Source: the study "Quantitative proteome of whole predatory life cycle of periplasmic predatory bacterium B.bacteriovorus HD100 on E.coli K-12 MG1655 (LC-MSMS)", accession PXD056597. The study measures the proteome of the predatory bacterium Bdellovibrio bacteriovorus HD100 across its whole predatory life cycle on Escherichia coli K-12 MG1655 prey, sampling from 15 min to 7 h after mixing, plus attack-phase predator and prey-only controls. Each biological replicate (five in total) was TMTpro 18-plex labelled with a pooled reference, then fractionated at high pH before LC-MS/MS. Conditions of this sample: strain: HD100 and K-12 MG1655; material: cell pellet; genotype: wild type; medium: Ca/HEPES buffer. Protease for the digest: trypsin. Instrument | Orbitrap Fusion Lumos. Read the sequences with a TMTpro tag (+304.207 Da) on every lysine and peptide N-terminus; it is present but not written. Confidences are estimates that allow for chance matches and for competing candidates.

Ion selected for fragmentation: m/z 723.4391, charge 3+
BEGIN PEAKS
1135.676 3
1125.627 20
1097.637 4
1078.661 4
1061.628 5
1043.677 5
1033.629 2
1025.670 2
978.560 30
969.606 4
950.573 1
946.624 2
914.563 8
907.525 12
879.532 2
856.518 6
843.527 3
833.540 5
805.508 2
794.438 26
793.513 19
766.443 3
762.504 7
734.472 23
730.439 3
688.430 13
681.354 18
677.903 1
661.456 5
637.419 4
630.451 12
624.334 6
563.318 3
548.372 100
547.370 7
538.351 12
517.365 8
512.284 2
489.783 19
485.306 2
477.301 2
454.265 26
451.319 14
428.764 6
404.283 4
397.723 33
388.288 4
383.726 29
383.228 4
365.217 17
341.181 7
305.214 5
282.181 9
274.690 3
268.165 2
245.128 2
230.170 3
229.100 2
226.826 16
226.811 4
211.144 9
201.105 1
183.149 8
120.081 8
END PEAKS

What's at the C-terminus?
Lysine, K.

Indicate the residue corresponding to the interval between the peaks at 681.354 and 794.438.
The interval measures 113.084 and matches leucine or isoleucine (L/I), residue mass 113.084.

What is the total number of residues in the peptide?
Residue count: 15.

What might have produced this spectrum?
TAM[Oxidation]GILAFPLATLPK
Conf.: secure, 99%

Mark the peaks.
imm(F) 120.08 | int(PL-CO) 183.15 | int(PL) 211.14 | int(FP) 245.13 | y(2)²⁺ 274.69 | int(PLA) 282.18 | tag ion 305.21 | int(PLAT) 383.23 | y(1) 451.32 | b(2) 477.30 | y(2) 548.37 | b(3) 624.33 | y(3) 661.46 | b(4) 681.35 | b(5)-CH4SO 730.44 | y(4) 762.50 | a(5) 766.44 | b(5) 794.44 | y(5) 833.54 | b(6)-CH4SO 843.53 | a(6) 879.53 | b(6) 907.53 | b(7)-CH4SO 914.56 | y(6) 946.62 | b(7) 978.56 | y(7)-H2O 1025.67 | y(7) 1043.68 | b(8)-CH4SO 1061.63 | a(8) 1097.64 | b(8) 1125.63